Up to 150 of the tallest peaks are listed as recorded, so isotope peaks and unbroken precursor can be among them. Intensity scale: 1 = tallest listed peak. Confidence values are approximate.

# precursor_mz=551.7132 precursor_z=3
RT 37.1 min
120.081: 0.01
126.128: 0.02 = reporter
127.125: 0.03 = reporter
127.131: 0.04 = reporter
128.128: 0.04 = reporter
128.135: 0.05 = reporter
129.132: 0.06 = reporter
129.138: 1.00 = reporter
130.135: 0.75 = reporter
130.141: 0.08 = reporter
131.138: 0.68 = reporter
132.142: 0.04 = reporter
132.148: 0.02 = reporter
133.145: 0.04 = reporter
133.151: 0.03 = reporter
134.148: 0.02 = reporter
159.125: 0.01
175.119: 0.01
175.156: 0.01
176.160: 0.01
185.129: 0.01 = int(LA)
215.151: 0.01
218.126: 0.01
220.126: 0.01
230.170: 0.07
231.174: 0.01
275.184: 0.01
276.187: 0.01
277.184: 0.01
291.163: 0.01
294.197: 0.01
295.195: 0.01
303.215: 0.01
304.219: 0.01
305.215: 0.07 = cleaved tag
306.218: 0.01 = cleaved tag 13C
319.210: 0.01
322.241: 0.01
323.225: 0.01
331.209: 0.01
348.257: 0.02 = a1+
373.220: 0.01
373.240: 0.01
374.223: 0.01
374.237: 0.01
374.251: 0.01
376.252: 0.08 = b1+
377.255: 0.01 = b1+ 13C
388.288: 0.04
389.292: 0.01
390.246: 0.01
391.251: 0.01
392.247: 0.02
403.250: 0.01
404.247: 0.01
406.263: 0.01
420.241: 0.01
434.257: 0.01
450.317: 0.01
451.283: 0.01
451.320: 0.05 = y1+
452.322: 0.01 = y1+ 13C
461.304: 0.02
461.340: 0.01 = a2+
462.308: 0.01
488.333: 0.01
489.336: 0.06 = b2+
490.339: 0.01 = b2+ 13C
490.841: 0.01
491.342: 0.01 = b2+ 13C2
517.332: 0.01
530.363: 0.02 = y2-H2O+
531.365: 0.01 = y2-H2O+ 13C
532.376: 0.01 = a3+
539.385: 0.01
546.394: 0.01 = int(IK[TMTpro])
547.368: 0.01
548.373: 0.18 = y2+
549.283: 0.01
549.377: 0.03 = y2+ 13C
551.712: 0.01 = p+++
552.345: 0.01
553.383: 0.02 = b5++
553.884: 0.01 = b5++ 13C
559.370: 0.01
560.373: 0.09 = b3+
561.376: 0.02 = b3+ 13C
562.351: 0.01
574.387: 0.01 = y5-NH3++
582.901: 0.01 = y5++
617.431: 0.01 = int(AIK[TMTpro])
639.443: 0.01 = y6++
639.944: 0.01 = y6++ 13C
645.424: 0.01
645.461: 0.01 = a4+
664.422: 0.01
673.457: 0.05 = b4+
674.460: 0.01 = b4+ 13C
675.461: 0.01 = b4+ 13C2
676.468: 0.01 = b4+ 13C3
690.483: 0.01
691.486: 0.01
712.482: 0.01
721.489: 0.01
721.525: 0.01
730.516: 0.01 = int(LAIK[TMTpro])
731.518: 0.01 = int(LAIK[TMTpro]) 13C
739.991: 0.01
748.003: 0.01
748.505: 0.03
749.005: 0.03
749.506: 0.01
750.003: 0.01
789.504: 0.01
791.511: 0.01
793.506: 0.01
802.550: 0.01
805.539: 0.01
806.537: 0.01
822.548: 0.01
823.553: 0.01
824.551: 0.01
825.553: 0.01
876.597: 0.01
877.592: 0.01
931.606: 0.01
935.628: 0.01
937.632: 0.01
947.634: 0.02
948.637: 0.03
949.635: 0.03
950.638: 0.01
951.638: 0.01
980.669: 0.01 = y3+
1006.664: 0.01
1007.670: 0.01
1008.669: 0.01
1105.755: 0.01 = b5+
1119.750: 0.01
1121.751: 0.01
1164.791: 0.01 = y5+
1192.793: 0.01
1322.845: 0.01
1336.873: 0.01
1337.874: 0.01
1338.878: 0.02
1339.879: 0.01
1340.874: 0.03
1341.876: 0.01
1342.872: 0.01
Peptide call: [TMTpro]-ALAIK[TMTpro]PK[TMTpro] (secure)
Modified residues: a TMTpro tag on the N-terminus, a TMTpro tag on K5 and a TMTpro tag on K7; Molecular formula: C59[13C]21H140N12[15N]6O17; Precursor mass error: +0.4 ppm; Intensity explained: 82%; Bonds covered: 6 of 6; Observed mass: 1652.118 Da; Residues the ladder does not order: none

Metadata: Taxonomy: Rattus norvegicus. Experimental condition: material: whole brain. Proteins were subjected to digestion with trypsin. The instrument in this experiment was Orbitrap Fusion; ions were fragmented by HCD.